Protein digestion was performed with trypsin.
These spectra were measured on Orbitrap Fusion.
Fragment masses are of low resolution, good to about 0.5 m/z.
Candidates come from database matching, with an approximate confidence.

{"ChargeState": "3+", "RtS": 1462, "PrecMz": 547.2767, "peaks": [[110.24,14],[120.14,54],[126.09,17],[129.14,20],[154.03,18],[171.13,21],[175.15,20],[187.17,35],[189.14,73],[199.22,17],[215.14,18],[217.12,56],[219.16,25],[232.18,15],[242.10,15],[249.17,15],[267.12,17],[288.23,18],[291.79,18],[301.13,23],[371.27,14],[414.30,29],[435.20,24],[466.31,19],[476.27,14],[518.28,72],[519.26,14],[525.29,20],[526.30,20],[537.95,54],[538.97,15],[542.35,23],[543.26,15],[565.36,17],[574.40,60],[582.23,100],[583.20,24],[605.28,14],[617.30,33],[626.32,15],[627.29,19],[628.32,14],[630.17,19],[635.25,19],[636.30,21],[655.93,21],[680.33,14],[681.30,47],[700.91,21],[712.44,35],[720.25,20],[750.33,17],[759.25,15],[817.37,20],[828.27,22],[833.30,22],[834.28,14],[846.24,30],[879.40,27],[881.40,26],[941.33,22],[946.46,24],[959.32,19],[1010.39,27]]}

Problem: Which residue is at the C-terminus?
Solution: R, that is, arginine.

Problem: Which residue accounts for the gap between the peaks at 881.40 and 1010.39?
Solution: They sit 128.99 apart, and that matches glutamate (E) (residue mass 129.04).

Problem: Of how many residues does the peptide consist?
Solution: 13 amino acid residues.

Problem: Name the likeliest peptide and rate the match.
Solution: SELYHESLVFM[Oxidation]LR
Reliability: 99%

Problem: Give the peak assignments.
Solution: Imm-F 120.14 | y1 175.15 | a2 189.14 | b2 217.12 | y2 288.23 | y4++ 291.79 | b6-H2O++ 371.27 | y3 435.20 | y12+++ 518.28 | y9++ 574.40 | y4 582.23 | y4 isotope 583.20 | b5 630.17 | y10++ 655.93 | y5 681.30 | y11++ 712.44 | b6 759.25 | b7-H2O 828.27 | b7 846.24 | y7 881.40 | b8-H2O 941.33 | b8 959.32 | y8 1010.39

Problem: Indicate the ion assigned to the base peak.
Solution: The ion at m/z 582.23 is y4, corresponding to the last 4 residues (FMLR), charge 1+.